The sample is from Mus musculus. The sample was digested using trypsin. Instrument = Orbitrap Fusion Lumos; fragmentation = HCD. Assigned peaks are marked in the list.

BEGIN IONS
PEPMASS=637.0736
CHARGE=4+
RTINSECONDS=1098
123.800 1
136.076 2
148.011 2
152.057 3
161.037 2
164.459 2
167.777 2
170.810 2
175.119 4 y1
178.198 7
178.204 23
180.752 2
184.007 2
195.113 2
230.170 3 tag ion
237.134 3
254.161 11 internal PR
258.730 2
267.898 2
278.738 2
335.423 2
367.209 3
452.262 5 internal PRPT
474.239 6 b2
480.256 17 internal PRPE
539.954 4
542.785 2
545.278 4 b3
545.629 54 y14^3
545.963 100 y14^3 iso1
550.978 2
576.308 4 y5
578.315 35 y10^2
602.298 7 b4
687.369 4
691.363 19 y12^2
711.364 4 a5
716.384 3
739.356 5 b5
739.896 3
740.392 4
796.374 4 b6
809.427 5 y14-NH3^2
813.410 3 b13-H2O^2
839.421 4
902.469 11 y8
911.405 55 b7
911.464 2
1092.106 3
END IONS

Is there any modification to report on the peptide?
Yes (a TMT 6/10/11-plex tag on the N-terminus).

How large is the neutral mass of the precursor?
M = (m/z − 1.00728) × 4 = 2544.265 Da.

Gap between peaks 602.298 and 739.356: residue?
The gap comes to 137.058. The residue that fits is histidine (H), residue mass 137.059.

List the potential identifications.
- [TMT6plex]-DEAGHGDPRPEPRPTQSVQSR - confident, 99%

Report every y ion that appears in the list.
y1, y5, y8, y10, y12 and y14.